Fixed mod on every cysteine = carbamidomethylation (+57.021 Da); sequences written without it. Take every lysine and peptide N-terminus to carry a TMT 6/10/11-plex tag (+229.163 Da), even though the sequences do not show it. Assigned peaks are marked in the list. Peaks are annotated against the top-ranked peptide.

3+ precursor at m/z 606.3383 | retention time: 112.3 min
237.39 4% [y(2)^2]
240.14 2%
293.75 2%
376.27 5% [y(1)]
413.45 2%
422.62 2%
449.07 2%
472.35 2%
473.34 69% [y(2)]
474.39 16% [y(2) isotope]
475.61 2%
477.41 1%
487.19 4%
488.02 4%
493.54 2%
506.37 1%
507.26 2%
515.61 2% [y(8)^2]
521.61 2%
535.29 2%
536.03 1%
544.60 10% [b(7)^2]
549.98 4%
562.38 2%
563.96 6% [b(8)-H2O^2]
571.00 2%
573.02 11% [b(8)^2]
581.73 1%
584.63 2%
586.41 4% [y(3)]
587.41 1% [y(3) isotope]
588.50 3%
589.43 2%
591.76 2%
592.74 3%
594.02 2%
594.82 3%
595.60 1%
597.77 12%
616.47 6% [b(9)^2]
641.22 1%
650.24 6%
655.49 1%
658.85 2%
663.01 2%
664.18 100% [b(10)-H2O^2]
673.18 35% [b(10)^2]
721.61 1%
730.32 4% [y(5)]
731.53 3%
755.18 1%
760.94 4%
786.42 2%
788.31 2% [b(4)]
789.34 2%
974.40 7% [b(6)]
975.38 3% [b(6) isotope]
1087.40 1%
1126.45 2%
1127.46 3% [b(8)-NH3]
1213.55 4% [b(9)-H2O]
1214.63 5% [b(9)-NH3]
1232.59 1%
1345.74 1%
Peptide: WDAWN(+0.98)ALGSLPK 90%
Modifications: deamidation on N5
Formula: C80[13C]8H131N17[15N]2O22
Calculated monoisotopic mass: 1815.9925 Da
Precursor mass error: +0.3 ppm
Backbone bonds with an ion: 7 of 11
From protein: Enoyl-CoA delta isomerase 2 (Eci2, Q9WUR2)
Organism: Mus musculus
Residues the ladder does not order: W1-W4, N5-A6

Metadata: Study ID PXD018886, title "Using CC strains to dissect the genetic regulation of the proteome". This sample is of Mus musculus origin. The sample: material: liver; strain: Collaborative Cross inbred strains (mixed); mixed: 10 Collaborative Cross mice of both sexes plus pooled reference channel. Proteolytic enzyme: trypsin. Instrument: Orbitrap Fusion Lumos (fragmentation by CID). Expect fragment mass errors of up to 0.5 m/z.